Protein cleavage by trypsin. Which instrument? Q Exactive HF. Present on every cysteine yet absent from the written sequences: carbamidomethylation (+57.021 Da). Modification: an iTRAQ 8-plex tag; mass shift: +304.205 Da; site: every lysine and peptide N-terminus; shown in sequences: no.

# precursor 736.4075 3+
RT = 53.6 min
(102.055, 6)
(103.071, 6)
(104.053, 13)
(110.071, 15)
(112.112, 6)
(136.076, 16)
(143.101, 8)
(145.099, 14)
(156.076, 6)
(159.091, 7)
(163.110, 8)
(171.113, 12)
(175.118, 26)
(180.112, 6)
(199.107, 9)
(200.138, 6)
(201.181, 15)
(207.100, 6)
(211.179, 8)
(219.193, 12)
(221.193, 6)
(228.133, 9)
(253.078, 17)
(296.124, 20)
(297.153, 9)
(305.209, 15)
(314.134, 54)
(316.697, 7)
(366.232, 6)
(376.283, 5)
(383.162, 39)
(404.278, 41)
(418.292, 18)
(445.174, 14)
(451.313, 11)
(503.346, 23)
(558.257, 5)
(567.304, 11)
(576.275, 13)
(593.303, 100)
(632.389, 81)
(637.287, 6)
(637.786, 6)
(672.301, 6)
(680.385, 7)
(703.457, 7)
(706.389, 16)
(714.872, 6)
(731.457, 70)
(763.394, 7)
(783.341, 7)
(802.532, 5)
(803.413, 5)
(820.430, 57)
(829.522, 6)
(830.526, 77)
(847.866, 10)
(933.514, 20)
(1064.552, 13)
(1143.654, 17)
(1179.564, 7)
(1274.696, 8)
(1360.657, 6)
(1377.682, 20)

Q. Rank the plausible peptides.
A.
#1 VVEVVPTDMINIPSYAR	confident

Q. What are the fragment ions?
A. imm E = 102.055, imm M = 104.053, imm Y = 136.076, int(PT-CO) = 171.113, y1 = 175.118, int(PT) = 199.107, int(IN-CO) = 200.138, int(IN) = 228.133, int(PTD-H2O) = 296.124, y5++ = 297.153, int(PTD) = 314.134, a1 = 376.283, b1 = 404.278, int(PTDM) = 445.174, b2 = 503.346, int(PTDMI) = 558.257, y5-NH3 = 576.275, y5 = 593.303, b3 = 632.389, int(PTDMIN) = 672.301, y6 = 706.389, b4 = 731.457, a5 = 802.532, y7 = 820.430, b5 = 830.526, y8 = 933.514, y9 = 1064.552, b8 = 1143.654, b9 = 1274.696, y12-NH3 = 1360.657, y12 = 1377.682

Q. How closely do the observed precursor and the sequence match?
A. From the calculated m/z, 736.4064, an error of +1.5 ppm follows.